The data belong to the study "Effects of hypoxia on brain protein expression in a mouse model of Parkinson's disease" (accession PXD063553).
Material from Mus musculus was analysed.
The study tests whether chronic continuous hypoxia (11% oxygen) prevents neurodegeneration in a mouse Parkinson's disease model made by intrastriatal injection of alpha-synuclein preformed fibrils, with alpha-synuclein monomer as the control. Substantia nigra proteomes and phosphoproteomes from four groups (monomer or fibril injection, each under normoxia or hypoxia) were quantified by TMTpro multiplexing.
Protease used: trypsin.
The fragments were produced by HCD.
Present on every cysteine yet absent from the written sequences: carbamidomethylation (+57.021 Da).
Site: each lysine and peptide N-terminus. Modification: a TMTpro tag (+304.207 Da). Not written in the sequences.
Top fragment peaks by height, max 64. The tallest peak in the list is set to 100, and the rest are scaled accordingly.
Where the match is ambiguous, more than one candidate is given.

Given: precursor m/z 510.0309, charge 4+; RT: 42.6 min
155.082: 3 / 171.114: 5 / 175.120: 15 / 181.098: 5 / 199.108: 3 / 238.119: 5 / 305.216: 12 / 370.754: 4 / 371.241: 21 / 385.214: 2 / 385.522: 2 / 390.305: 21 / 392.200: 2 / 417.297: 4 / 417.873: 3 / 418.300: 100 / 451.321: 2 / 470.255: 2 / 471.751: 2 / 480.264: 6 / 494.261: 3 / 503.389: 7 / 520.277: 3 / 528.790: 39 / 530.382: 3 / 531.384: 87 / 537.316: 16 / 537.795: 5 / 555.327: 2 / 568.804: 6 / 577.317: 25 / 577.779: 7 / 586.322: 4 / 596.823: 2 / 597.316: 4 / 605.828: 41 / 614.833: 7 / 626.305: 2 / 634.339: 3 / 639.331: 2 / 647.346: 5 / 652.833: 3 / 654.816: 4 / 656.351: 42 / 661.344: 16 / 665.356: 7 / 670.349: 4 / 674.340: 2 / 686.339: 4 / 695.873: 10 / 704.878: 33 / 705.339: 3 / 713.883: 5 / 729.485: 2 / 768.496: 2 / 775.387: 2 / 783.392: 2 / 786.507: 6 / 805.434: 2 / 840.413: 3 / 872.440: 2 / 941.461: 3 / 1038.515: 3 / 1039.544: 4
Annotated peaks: 418.300 b_1, 531.384 b_2, 656.351 y_12-H3PO4^2, 605.828 y_11-H3PO4^2, 528.790 y_9-H3PO4^2, 704.878 y_13-H3PO4^2, 577.317 y_10-H3PO4^2, 390.305 a_1, 371.241 y_3, 537.316 y_5-H3PO4, 175.120 y_1, 305.216 intact tag, 577.779 y_9^2, 503.389 a_2, 480.264 y_8-H3PO4^2, 786.507 b_5, 181.098 internal PT-H2O, 171.114 internal PT-CO, 654.816 y_11^2, 417.873 y_10^3, 705.339 y_12^2, 155.082 internal GP, 199.108 internal PT, 729.485 b_4, 385.522 y_9^3, 626.305 y_10^2, 768.496 b_5-H2O
Best candidate: LLPTGPPHREPS(ph)PVR
Match confidence: 99%
Modifications: phosphorylation on S12
Calculated monoisotopic mass: 2036.0893 Da
Precursor error: +2.5 ppm
Share of listed intensity explained: 77%
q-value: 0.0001
Protein match: Palmitoyltransferase ZDHHC5 (Zdhhc5, Q8VDZ4)
Residues: 518-532
Protein's organism: Mus musculus
Stretches of unproven order: P7-S12, P13-V14